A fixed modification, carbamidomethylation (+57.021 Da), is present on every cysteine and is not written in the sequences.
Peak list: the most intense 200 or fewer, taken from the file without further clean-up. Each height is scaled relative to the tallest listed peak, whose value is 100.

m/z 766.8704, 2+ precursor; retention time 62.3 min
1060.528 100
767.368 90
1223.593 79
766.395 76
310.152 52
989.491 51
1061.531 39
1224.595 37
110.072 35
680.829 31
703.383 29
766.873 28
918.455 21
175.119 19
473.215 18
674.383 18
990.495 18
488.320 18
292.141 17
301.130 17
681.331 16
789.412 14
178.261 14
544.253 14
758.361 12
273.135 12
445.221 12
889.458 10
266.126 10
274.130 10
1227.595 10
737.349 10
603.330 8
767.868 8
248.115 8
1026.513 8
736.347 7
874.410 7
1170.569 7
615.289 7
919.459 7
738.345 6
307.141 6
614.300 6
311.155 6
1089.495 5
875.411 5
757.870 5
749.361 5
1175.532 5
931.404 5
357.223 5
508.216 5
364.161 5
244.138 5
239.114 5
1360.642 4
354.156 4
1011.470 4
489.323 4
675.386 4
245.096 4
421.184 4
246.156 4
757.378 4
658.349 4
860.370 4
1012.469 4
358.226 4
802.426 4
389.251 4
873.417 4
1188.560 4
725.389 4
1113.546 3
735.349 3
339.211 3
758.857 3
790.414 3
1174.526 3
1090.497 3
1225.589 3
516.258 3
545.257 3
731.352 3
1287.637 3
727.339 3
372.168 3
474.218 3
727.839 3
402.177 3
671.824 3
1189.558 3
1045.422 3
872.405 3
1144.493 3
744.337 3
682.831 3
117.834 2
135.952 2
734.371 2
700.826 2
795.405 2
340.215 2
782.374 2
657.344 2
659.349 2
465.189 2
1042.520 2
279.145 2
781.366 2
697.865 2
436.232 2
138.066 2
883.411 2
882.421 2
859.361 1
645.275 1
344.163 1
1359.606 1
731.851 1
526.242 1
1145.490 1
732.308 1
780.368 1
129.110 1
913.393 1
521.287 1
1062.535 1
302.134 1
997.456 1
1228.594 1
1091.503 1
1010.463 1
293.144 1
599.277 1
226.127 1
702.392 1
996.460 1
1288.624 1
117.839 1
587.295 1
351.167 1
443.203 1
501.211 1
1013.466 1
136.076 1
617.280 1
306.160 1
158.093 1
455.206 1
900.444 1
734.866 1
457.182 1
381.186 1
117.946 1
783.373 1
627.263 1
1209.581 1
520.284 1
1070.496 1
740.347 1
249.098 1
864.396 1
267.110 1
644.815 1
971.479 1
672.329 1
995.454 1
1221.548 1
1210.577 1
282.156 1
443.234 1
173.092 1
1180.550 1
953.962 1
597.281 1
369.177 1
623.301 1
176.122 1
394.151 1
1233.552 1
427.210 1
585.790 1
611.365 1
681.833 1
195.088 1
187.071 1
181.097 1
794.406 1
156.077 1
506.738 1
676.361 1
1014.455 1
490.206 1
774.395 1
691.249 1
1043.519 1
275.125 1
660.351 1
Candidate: ATHYAAEDADVTLR
Probability correct: 99%
Alternative assignments: none found
Backbone bonds with an ion: 11 of 13 | Protein's organism: Rhizobium etli | Observed mass: 1531.726 Da
Peak annotations: 110.072 [Imm-H], 136.076 [Imm-Y], 158.093 [y1-NH3], 173.092 [b2], 175.119 [y1], 176.122 [y1 13C], 187.071 [int DA], 239.114 [int TH], 273.135 [int HY-CO], 282.156 [a3], 292.141 [b3-H2O], 293.144 [b3-H2O 13C], 301.130 [int HY], 302.134 [int HY 13C], 310.152 [b3], 311.155 [b3 13C], 372.168 [int HYA], 389.251 [y3], 402.177 [int THY], 443.203 [int HYAA], 445.221 [a4], 455.206 [b4-H2O], 473.215 [b4], 474.218 [b4 13C], 488.320 [y4], 489.323 [y4 13C], 516.258 [a5], 526.242 [b5-H2O], 544.253 [b5], 545.257 [b5 13C], 587.295 [a6], 597.281 [b6-H2O], 615.289 [b6], 671.824 [y12-H2O²⁺], 672.329 [y12-H2O²⁺ 13C], 674.383 [y6], 675.386 [y6 13C], 680.829 [y12²⁺], 681.331 [y12²⁺ 13C], 681.833 [y12²⁺ 13C2], 731.352 [y13²⁺], 731.851 [y13²⁺ 13C], 744.337 [b7], 757.870 [parent-H2O²⁺], 758.361 [parent-NH3²⁺], 758.857 [parent-NH3²⁺ 13C], 766.873 [parent²⁺], 789.412 [y7], 790.414 [y7 13C], 859.361 [b8], 900.444 [y8-H2O], 918.455 [y8], 919.459 [y8 13C], 971.479 [y9-H2O], 989.491 [y9], 990.495 [y9 13C], 1042.520 [y10-H2O], 1043.519 [y10-H2O 13C], 1045.422 [b10], 1060.528 [y10], 1061.531 [y10 13C], 1062.535 [y10 13C2], 1144.493 [b11], 1145.490 [b11 13C], 1223.593 [y11], 1224.595 [y11 13C], 1225.589 [y11 13C2], 1360.642 [y12]

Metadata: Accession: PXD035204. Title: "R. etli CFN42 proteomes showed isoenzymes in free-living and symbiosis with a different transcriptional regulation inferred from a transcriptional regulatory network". Sample: Rhizobium etli CFN 42. The sample: strain: CFN42; material: free-living cells; setting: free-living culture; time: 6 h growth; medium: minimal medium with ammonium chloride and succinate. Cleavage enzyme: trypsin. Peptides were fragmented with HCD and the spectra were recorded on LTQ.